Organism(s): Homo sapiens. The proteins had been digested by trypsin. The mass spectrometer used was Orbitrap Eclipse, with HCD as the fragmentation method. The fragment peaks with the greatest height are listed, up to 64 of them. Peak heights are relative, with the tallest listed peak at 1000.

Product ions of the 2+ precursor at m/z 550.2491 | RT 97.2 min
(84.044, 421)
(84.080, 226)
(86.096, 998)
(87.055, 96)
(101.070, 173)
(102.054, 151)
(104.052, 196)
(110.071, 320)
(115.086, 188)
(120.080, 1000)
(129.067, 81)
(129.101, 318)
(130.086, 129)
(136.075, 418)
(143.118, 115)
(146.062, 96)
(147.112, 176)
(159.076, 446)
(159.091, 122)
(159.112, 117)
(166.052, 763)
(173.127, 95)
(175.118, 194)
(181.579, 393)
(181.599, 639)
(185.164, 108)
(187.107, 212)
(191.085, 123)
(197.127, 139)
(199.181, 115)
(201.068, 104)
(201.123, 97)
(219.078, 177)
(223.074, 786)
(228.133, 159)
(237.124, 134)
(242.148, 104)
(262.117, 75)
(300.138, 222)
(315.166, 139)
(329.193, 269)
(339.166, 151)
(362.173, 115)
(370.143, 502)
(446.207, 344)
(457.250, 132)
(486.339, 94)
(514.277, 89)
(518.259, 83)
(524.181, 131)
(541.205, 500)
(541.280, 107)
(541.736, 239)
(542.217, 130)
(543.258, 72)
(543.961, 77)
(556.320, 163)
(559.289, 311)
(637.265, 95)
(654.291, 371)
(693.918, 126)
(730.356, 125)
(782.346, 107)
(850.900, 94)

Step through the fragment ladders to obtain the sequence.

The precursor has m/z 550.2491 and charge 2+, which gives a neutral mass of 1098.484 Da.

The y-ion series, read from the C-terminus, with a start of 19.018 (water plus a proton):
y1 166.052: +147.034 = M(+15.99)
y2 223.074: +57.022 = G
y3 370.143: +147.069 = F
y5 541.205: +171.062 = a gap that could be G + N
y6 654.291: +113.086 = L/I
y7 782.346: +128.055 = Q
From the last y ion to the intact peptide (MH+): 317.14 = a gap that this step does not resolve

From a start of one proton (1.007), the b ions read from the N-terminal end:
b2 219.078: +218.071 = a gap that could be A + M(+15.99), or M + S
b4 446.207: +227.129 = a gap that could be A + R, or L/I + N, or Q + V
b5 559.289: +113.082 = L/I
b7 730.356: +171.067 = a gap that could be G + N
From the final b ion to the whole peptide (MH+ minus water): 351.12 = a gap that this step does not resolve

Across the two ladders, b 219.078 to the complement of y 782.346: 99.07 = V

Combined: (218.071 Da)VQL(171.067 Da)FGM(ox). These steps give only the mass of each gap. I and L are not distinguished.

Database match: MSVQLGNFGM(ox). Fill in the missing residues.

218.071 = MS (calculated 218.073)
171.067 = GN (calculated 171.064)
Total: 1098.484 Da calculated, 1098.484 Da from the precursor.

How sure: 0.99
Peak annotations: 120.08 is Imm-F, 86.10 is Imm-L/I, 223.07 is y2, 166.05 is y1, 370.14 is y3, 541.21 is y5, 159.08 is y2-CH4SO, 84.04 is Imm-Q-NH3, 654.29 is y6, 446.21 is b4, 559.29 is b5, 541.74 is p-NH3++, 300.14 is b3-H2O, 187.11 is SV internal, 104.05 is Imm-M, 219.08 is b2, 101.07 is Imm-Q, 228.13 is VQ internal, 102.05 is y1-CH4SO, 315.17 is SVQ internal, 524.18 is y5-NH3, 730.36 is b7, 191.09 is a2, 159.11 is SV-CO internal, 541.28 is b5-H2O, 782.35 is y7, 201.07 is b2-H2O, 242.15 is QL internal, 87.06 is Imm-N, 637.27 is y6-NH3, 262.12 is NF internal